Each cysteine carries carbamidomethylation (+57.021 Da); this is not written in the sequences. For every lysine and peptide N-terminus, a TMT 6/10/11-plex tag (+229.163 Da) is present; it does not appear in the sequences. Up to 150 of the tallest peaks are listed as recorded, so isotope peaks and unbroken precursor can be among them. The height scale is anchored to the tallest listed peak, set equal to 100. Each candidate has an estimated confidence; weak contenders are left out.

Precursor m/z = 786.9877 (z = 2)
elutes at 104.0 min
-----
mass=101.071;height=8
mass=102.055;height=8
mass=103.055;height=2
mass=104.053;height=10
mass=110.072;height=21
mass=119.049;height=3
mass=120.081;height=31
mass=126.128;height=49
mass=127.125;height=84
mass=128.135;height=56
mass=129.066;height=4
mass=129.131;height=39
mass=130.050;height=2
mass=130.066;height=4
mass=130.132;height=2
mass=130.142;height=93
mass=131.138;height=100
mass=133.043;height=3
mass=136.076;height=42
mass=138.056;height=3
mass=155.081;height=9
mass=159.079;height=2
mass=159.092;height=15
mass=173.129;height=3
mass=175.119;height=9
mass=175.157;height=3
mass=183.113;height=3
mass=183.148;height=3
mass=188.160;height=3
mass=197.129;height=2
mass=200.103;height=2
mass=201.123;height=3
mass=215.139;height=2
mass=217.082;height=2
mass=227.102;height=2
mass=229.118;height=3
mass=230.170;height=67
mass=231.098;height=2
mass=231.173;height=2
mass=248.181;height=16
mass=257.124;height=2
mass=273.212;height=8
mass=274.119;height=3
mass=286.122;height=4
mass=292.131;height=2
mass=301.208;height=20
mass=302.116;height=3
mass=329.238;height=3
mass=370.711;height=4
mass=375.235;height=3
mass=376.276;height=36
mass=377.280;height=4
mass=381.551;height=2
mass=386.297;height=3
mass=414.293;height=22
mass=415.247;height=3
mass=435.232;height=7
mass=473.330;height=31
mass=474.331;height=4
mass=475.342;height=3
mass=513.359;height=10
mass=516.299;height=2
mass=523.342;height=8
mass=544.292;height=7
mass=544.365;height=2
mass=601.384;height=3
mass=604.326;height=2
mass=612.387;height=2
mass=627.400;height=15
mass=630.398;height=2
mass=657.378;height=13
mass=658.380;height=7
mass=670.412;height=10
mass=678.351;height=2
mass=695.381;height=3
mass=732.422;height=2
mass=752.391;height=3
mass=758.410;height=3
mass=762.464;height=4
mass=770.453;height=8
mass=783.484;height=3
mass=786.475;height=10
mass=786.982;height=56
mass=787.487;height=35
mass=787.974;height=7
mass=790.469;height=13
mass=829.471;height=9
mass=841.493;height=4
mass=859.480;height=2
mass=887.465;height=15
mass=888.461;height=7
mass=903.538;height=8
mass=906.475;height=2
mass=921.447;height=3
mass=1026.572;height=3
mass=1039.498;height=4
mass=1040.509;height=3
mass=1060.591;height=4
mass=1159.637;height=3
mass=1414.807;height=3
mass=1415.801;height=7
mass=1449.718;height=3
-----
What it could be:
* ALVNYIFFK, probability 0.90
Mods: only the fixed ones
Theoretical neutral mass: 1571.9481 Da
Error: +8.1 ppm
Matched intensity: 69%
Backbone bonds with an ion: 8 of 8
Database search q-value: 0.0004
Protein match: Serpin domain-containing protein (SERPINA4, A0ABI7Y024)
Position in protein: 274-282
Neutral mass: 1571.961 Da
Specificity: one end was not made by the enzyme
Stretches of unproven order: none
Identified fragments: 120.081 -> imm. F, 126.128 -> tag reporter, 127.125 -> tag reporter, 128.135 -> tag reporter, 129.131 -> tag reporter, 130.132 -> tag reporter, 130.142 -> tag reporter, 131.138 -> tag reporter, 136.076 -> imm. Y, 230.170 -> whole tag, 231.173 -> whole tag isotope, 273.212 -> a1, 301.208 -> b1, 376.276 -> y1, 377.280 -> y1 isotope, 386.297 -> a2, 414.293 -> b2, 513.359 -> b3, 523.342 -> y2, 627.400 -> b4, 670.412 -> y3, 762.464 -> a5, 783.484 -> y4, 786.982 -> precursor++, 787.487 -> precursor++ isotope, 790.469 -> b5, 903.538 -> b6, 1060.591 -> y6

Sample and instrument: Taxonomy: Felis catus. Sample details: material: serum. The peptides come from proteins digested with trypsin. Source instrument: Q Exactive.